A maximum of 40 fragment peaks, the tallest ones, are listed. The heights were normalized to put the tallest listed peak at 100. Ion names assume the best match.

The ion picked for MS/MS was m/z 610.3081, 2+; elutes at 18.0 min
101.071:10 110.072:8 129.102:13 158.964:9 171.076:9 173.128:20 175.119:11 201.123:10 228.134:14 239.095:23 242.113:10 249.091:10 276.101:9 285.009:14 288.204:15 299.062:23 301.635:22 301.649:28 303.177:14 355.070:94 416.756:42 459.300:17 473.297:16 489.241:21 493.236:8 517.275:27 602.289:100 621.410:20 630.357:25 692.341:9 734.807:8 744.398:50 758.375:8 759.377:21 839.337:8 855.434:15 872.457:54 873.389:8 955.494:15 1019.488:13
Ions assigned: y2 +RL at 288.204, y4 +ND at 517.275, y5 +L at 630.357, y6 +N at 744.398, y7 +Q at 872.457, y8 +M(ox) at 1019.488, b2 +VT at 201.123, y7-NH3 at 855.434, y8-CH4SO at 955.494, a2 at 173.128, immonium Q at 101.071
Best hit: VTM(ox)QNLNDRL [99%]
Calculated monoisotopic mass: 1218.6027 Da | Neutral mass: 1218.602 Da | Termini: one end was not made by the enzyme | Order not fixed by the main ion series: V1-T2, N7-D8, R9-L10

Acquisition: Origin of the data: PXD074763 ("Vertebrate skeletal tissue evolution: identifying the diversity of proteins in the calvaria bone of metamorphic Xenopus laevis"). Material from Xenopus laevis was analysed. Sample conditions: material: calvaria bone (frontoparietal); time: stage NF60 (metamorphic tadpole). Proteins were subjected to digestion with trypsin. MS2 spectra: HCD, acquired on Q Exactive HF-X.